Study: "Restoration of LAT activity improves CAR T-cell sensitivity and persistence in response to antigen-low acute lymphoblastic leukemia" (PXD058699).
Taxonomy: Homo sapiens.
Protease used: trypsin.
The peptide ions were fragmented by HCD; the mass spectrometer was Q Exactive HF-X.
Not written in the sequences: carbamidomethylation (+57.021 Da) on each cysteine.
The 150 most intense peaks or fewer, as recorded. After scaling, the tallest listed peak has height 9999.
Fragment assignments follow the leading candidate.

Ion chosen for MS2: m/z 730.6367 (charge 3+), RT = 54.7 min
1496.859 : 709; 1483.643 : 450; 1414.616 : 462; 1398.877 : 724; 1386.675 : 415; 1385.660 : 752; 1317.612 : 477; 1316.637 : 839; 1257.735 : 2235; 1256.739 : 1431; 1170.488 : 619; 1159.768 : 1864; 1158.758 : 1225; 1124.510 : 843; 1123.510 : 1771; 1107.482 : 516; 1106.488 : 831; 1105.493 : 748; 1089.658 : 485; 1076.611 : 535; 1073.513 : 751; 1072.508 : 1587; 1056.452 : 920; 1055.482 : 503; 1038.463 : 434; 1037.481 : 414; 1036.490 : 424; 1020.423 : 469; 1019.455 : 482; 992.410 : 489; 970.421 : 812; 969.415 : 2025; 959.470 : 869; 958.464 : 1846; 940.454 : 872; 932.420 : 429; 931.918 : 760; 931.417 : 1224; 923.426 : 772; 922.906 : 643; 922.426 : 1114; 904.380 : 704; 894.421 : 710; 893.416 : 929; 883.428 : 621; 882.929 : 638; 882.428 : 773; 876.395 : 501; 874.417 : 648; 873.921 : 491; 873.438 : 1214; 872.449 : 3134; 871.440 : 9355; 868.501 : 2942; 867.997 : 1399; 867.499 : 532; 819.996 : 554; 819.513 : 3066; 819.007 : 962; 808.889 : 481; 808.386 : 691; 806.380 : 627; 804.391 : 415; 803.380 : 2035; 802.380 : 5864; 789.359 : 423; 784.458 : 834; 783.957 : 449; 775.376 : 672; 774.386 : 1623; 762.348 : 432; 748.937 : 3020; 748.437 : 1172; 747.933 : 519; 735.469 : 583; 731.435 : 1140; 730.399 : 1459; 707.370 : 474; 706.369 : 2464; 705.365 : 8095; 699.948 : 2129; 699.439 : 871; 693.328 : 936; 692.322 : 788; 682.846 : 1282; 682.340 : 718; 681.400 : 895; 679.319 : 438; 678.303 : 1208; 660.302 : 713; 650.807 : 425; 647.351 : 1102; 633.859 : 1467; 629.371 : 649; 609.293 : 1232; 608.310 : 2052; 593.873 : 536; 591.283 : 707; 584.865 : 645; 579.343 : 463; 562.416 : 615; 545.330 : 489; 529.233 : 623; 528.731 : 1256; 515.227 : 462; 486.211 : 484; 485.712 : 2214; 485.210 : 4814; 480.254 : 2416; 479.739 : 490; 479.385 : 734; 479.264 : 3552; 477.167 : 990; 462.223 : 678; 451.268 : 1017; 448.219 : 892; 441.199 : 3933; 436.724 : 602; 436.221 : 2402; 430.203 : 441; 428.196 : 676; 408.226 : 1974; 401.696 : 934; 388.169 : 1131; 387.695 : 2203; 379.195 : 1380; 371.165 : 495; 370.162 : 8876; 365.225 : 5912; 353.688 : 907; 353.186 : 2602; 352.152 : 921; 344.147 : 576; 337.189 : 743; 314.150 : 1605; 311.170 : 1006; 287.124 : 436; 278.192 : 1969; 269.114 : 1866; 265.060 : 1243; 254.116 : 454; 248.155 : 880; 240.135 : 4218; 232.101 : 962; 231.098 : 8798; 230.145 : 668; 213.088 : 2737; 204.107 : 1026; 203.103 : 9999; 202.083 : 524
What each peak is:
278.192: y2 +PR(+6.02)
365.225: y3 +S
480.254: y4 +D
608.310: y5 +Q
705.365: y6 +P
353.186: y6^2+
969.415: y8 +PS(+79.97)
485.210: y8^2+
1056.452: y9 +S
528.731: y9^2+
1170.488: y10 +N
1414.616: y12 +PF
231.098: b2 +TE
477.167: b4 +MD
609.293: b5 +K(+4.03)
774.386: y7-H3PO4
387.695: y7-H3PO4^2+
871.440: y8-H3PO4
436.221: y8-H3PO4^2+
958.464: y9-H3PO4
479.739: y9-H3PO4^2+
1072.508: y10-H3PO4
1316.637: y12-H3PO4
1483.643: y13-H3PO4
808.386: y14-H3PO4^2+
931.417: y16-H3PO4^2+
213.088: b2-H2O
591.283: b5-H2O
678.303: b6-H3PO4
922.426: b8-H3PO4
1123.510: b10-H3PO4
203.103: a2
202.083: internal NS
248.155: internal DK(+4.03)
265.060: internal S(+79.97)P
379.195: internal MDK(+4.03)
204.107: a2 13C
232.101: b2 13C
353.688: y6^2+ 13C
436.724: y8-H3PO4^2+ 13C
485.712: y8^2+ 13C
486.211: y8^2+ 13C2
529.233: y9^2+ 13C
706.369: y6 13C
707.370: y6 13C2
808.889: y14-H3PO4^2+ 13C
872.449: y8-H3PO4 13C
923.426: b8-H3PO4 13C
931.918: y16-H3PO4^2+ 13C
932.420: y16-H3PO4^2+ 13C2
959.470: y9-H3PO4 13C
970.421: y8 13C
1073.513: y10-H3PO4 13C
1124.510: b10-H3PO4 13C
Top candidate: TEMDK(+4.03)S(+79.97)PFNSPS(+79.97)PQDSPR(+6.02)
ID confidence: confident
PTMs: a SILAC label on K5, phosphorylation on S6, phosphorylation on S12 and a heavy SILAC label on R18; Calculated monoisotopic mass: 2188.8783 Da; Mass error: +4.6 ppm; Bonds covered: 12 of 17; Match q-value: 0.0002; Protein: Nuclear factor 1 C-type (NFIC, P08651); Protein positions: 328-345; Taxon: Homo sapiens; Residues whose order the peaks leave open: T1-E2, M3-D4, P7-F8, P11-S12, P17-R18